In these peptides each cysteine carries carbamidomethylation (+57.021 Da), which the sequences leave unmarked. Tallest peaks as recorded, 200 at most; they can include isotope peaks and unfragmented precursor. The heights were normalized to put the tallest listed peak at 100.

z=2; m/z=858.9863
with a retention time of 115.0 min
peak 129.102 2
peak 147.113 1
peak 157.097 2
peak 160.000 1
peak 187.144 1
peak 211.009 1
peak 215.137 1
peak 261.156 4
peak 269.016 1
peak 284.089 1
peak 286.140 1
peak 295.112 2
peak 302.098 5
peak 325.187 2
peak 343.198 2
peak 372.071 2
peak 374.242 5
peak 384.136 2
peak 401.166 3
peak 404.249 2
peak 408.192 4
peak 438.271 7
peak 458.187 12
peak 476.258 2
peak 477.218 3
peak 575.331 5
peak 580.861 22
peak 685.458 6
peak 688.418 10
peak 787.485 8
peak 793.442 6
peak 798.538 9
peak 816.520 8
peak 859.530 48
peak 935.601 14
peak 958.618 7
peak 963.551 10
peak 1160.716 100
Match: [Carbamyl]-IEDGVPQHLVLVLGGK
Probability: 0.90
Modifications: carbamylation on the N-terminus; Calculated monoisotopic mass: 1715.9570 Da; Error: +0.6 ppm; Bond coverage: 11 of 15; Source protein: Collagen alpha-3(VI) chain (COL6A3, P12111); Residues: 1536-1551; Organism: Homo sapiens
Peak annotations: a1 at 129.102, y1 at 147.113, b1 at 157.097, y3 at 261.156, int. EDG-H2O at 284.089, b2 at 286.140, int. EDG at 302.098, int. VPQ at 325.187, y4 at 374.242, b3 at 401.166, b4 at 458.187, int. PQHL at 476.258, int. PQHLV at 575.331, y11++ at 580.861, y7 at 685.458, int. PQHLVL at 688.418, y8 at 798.538, y9 at 935.601, y11 at 1160.716

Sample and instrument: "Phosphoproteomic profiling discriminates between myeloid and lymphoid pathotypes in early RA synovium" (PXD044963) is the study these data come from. Sample source (organism): Homo sapiens. The sample: material: synovial tissue biopsy; clinical group: rheumatoid arthritis, myeloid pathotype; treatment: none (treatment-naive); extract: total proteome. Digested with trypsin. Instrument used: Q Exactive.